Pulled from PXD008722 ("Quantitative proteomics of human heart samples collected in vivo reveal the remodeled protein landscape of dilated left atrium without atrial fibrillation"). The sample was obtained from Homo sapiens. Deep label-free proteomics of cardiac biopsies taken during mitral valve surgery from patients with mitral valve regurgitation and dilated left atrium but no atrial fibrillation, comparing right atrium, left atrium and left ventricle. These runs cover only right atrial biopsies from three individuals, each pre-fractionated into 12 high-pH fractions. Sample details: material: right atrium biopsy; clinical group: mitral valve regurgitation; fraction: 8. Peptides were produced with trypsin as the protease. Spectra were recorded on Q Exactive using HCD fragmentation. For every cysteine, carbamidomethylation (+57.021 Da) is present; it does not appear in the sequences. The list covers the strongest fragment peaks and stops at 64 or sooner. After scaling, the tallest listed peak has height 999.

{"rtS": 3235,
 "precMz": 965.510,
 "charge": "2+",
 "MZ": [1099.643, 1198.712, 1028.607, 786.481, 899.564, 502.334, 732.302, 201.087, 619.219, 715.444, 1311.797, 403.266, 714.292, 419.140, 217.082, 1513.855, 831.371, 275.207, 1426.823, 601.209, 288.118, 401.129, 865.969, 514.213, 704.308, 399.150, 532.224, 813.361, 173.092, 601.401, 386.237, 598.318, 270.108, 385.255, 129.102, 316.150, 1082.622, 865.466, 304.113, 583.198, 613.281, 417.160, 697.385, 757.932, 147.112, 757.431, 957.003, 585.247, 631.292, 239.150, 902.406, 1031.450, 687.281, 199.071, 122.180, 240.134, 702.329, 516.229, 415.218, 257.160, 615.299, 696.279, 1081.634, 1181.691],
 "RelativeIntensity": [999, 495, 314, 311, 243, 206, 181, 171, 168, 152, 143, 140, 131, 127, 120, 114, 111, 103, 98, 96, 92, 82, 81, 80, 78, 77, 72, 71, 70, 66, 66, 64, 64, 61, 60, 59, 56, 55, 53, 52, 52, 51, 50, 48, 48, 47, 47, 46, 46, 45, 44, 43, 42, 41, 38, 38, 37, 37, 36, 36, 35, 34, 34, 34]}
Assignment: AESESDLVAEIANVVQKK, firm
Backbone bonds with an ion: 16 of 17; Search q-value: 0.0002; Protein match: Peptidyl-glycine alpha-amidating monooxygenase (PAM, P19021); Position in protein: 416-433; Measured neutral mass: 1929.005 Da; Residues the ladder does not order: A1-E2
Peak assignments:
ion	m/z
y1-H2O	129.102
y1	147.112
a2	173.092
internal ES-H2O	199.071
b2	201.087
internal ES	217.082
internal QK	257.160
b3-H2O	270.108
y2	275.207
b3	288.118
internal SES	304.113
internal SDL	316.150
y3-H2O	385.255
y3-NH3	386.237
b4-H2O	399.150
y3	403.266
internal SDLV	415.218
b4	417.160
internal SESD	419.140
y4	502.334
b6-H2O	601.209
y5	601.401
b6	619.219
a7	704.308
b7-H2O	714.292
y6	715.444
b7	732.302
y14²⁺	757.431
y14²⁺ isotope	757.932
y7	786.481
b8-H2O	813.361
b8	831.371
y16²⁺	865.466
y16²⁺ isotope	865.969
y8	899.564
b9	902.406
parent-NH3²⁺	957.003
y9	1028.607
b10	1031.450
y10-H2O	1081.634
y10-NH3	1082.622
y10	1099.643
y11-NH3	1181.691
y11	1198.712
y12	1311.797
y13	1426.823
y14	1513.855